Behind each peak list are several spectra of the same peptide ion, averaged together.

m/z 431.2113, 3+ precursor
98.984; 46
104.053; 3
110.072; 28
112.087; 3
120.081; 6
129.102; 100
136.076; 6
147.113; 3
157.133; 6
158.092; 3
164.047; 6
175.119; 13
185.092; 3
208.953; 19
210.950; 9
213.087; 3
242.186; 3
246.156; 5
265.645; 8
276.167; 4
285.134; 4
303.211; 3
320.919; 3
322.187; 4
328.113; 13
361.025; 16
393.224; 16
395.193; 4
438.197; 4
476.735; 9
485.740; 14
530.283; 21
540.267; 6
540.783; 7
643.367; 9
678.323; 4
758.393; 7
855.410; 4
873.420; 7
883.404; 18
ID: IK[+79.9663]PDDIHFAR, secure, 99%
Modifications: phosphorylation on K2 | Chemical formula: C55H87N16O18P | Share of listed intensity explained: 38% | Backbone bonds with an ion: 8 of 9 | Protein: Low specificity L-threonine aldolase (ltaE, P75823) | Species: Escherichia coli
Explained peaks: 110.072 -> H immonium | 530.283 -> y4 | 393.224 -> y3 | 485.740 -> y8++ | 175.119 -> y1 | 328.113 -> internal PDD | 643.367 -> y5 | 476.735 -> y8-H2O++ | 265.645 -> y4++ | 873.420 -> y7 | 758.393 -> y6 | 120.081 -> F immonium | 246.156 -> y2 | 855.410 -> y7-H2O | 322.187 -> y5++ | 112.087 -> R-NH3 immonium | 158.092 -> y1-NH3

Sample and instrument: Derived from Escherichia coli. The peptide ions were fragmented by HCD.